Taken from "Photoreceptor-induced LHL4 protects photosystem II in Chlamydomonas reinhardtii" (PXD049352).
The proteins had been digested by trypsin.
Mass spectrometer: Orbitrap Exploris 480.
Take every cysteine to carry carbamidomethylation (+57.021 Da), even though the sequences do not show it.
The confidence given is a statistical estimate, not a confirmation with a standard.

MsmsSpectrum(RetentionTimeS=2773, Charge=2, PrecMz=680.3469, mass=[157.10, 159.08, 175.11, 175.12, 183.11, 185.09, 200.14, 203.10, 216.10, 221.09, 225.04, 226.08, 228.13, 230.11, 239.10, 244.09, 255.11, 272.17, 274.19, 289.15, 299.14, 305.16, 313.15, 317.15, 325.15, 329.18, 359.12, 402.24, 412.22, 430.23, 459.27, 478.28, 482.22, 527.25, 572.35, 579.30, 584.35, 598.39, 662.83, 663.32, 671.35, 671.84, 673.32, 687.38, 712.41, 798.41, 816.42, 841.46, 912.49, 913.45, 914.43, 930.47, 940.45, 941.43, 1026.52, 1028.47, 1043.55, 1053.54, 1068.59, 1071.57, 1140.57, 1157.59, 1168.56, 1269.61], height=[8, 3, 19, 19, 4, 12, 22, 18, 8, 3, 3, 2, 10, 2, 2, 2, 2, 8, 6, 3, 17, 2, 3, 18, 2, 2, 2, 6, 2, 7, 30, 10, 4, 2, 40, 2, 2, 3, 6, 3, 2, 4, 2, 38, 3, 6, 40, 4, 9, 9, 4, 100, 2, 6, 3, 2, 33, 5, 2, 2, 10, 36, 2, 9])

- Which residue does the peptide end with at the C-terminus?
  Arginine, written R.

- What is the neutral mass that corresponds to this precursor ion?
  1358.679 Da, from (m/z − 1.00728) × 2.

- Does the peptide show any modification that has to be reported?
  No.

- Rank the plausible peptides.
  #1 TTNLNEDLGQVR | 0.99

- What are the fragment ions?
    175.12 y(1)
  274.19 y(2)
  459.27 y(4)
  572.35 y(5)
  687.38 y(6)
  816.42 y(7)
  930.47 y(8)
  1043.55 y(9)
  1157.59 y(10)
  579.30 y(10)++
  203.10 b(2)
  317.15 b(3)
  430.23 b(4)
  673.32 b(6)
  798.41 y(7)-H2O
  913.45 y(8)-NH3
  1026.52 y(9)-NH3
  1140.57 y(10)-NH3
  185.09 b(2)-H2O
  299.14 b(3)-H2O
  412.22 b(4)-H2O
  527.25 b(5)-NH3
  175.11 a(2)
  289.15 a(3)
  671.35 precursor-H2O++
  671.84 precursor-NH3++
  200.14 internal NL-CO
  216.10 internal TN
  226.08 internal NE-H2O
  228.13 internal NL
  244.09 internal NE
  329.18 internal TNL
  359.12 internal NED

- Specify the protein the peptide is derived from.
  Phospholipid-transporting ATPase (CHLRE_16g656500v5, A0A2K3CT80), residues 459 to 470.

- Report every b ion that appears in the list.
  b2, b3, b4 and b6.